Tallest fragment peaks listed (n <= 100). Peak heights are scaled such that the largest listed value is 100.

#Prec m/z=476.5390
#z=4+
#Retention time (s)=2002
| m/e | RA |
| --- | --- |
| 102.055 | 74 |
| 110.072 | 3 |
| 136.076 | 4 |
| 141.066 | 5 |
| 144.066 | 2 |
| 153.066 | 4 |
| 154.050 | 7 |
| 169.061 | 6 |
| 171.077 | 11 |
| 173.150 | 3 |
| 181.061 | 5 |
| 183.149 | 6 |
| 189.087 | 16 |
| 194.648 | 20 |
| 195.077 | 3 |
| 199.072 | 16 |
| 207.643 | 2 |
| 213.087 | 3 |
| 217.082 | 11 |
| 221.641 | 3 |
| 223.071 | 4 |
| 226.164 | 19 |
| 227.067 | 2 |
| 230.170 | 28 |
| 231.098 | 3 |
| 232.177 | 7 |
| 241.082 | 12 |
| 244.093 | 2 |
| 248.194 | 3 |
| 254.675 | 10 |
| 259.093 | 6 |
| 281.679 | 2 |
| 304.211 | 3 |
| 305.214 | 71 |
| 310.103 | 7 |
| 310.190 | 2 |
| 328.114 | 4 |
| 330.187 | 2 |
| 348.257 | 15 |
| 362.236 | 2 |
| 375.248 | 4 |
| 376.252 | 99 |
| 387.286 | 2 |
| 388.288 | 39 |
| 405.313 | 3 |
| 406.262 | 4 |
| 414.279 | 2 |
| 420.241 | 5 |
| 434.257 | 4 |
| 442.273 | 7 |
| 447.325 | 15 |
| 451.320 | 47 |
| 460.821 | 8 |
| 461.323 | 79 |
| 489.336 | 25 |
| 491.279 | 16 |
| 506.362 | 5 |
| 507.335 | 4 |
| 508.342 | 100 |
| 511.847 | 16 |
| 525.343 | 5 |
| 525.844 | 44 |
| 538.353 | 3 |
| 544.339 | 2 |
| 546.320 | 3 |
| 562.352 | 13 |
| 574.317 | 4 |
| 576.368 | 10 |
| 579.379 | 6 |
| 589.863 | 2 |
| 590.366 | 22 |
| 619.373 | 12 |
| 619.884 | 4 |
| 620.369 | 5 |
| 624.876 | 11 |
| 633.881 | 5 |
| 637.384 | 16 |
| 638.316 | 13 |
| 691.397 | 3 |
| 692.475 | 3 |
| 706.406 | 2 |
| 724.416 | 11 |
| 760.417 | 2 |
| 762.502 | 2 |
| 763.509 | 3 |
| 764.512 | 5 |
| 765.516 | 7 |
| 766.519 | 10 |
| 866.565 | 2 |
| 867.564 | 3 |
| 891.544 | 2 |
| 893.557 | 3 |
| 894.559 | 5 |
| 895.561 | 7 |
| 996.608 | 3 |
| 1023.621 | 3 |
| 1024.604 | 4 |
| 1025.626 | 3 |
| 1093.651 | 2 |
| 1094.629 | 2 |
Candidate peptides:
* (tmtpro)-AIK(tmtpro)EESEGK(tmtpro) | 99%
Elemental formula: C65[13C]21H146N14[15N]6O26
Share of listed intensity explained: 64%
Backbone bonds with an ion: 8 of 8
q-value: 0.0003
Order not shown by the fragments: none
Labelled peaks:
451.320 → y1
226.164 → y1²⁺
508.342 → y2
254.675 → y2²⁺
637.384 → y3
724.416 → y4
376.252 → b1
489.336 → b2
461.323 → b3²⁺
525.844 → b4²⁺
590.366 → b5²⁺
633.881 → b6²⁺
619.373 → y3-H2O
310.190 → y3-H2O²⁺
706.406 → y4-H2O
624.876 → b6-H2O²⁺
348.257 → a1
189.087 → internal-ES-CO
199.072 → internal-ES-H2O
217.082 → internal-ES
231.098 → internal-EE-CO
241.082 → internal-EE-H2O
259.093 → internal-EE
544.339 → internal-K(tmtpro)E-H2O
562.352 → internal-K(tmtpro)E
691.397 → internal-K(tmtpro)EE
102.055 → immonium E
305.214 → intact tag

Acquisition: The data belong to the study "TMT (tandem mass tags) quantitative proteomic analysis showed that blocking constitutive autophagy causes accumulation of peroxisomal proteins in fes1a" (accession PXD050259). Organism: Arabidopsis thaliana. Recorded for this sample: material: seedlings; medium: MS solid medium. Digestion: trypsin. How were the spectra acquired? On Q Exactive HF, using HCD.